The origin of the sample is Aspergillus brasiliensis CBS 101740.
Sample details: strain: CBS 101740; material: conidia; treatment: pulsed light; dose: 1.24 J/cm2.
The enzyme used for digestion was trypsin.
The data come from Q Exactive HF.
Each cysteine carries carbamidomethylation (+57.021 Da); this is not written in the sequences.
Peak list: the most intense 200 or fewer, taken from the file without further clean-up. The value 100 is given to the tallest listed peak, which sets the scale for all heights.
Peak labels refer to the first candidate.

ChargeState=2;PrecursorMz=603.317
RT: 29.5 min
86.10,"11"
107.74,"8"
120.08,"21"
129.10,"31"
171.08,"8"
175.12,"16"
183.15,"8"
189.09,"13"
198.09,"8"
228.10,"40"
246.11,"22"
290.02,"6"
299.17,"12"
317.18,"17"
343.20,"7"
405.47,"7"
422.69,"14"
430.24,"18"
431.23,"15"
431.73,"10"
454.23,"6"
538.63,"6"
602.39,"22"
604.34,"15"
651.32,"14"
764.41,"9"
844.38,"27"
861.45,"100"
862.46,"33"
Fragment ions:
175.12: y1
651.32: y5
764.41: y6
861.45: y7
431.23: y7++
189.09: b2
246.11: b3
171.08: b2-H2O
228.10: b3-H2O
299.17: internal LNA
86.10: imm(L/I)
431.73: y7++ iso1
862.46: y7 iso1
Peptide: STGVPLNAQYR
Assignment confidence: secure
Other contenders: none
Elemental formula: C52H84N16O17; Monoisotopic mass: 1204.6200 Da; Bonds covered: 6 of 10; Source protein: NADH-ubiquinone oxidoreductase 21.3 kDa subunit (ASPBRDRAFT_56083, A0A1L9UIH0); Protein positions: 44-54; Species: Aspergillus brasiliensis; Neutral mass: 1204.619 Da